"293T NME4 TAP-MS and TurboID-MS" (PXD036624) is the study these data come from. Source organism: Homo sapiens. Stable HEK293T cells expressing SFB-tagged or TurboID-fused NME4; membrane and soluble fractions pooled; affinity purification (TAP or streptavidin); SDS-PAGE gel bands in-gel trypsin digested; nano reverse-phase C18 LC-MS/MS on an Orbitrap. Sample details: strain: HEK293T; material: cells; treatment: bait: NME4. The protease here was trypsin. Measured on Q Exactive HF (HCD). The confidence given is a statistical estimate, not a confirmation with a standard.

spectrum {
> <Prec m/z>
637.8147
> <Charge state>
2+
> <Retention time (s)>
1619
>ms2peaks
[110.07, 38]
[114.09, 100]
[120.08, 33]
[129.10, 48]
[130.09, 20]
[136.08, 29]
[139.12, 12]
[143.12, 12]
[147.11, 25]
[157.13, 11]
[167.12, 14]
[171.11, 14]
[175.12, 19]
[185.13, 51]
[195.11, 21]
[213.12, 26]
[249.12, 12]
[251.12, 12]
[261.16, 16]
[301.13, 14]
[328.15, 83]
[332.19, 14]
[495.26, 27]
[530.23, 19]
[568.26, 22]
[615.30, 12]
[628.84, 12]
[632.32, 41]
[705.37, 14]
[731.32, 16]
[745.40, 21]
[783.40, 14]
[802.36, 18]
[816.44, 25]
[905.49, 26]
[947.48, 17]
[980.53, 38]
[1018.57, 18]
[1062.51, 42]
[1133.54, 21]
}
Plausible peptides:
#1 (+42.01)-VADMALHYANK, 85%
#2 another sequence or form, 15%
PTMs: acetylation on the N-terminus
Calculated mass: 1273.6125 Da
Error: +1.8 ppm
Explained intensity: 68%
Backbone bonds with an ion: 10 of 10
Source protein: T-complex protein 1 subunit theta (CCT8, P50990)
Protein's organism: Homo sapiens
Precursor neutral mass: 1273.615 Da
Residues the ladder does not order: none
Fragment matches:
147.11,y1
261.16,y2
332.19,y3
495.26,y4
632.32,y5
745.40,y6
816.44,y7
947.48,y8
1062.51,y9
1133.54,y10
213.12,b2
328.15,b3
530.23,b5
129.10,y1-H2O
130.09,y1-NH3
195.11,b2-H2O
114.09,a1
185.13,a2
301.13,internal-HY
110.07,imm(H)
136.08,imm(Y)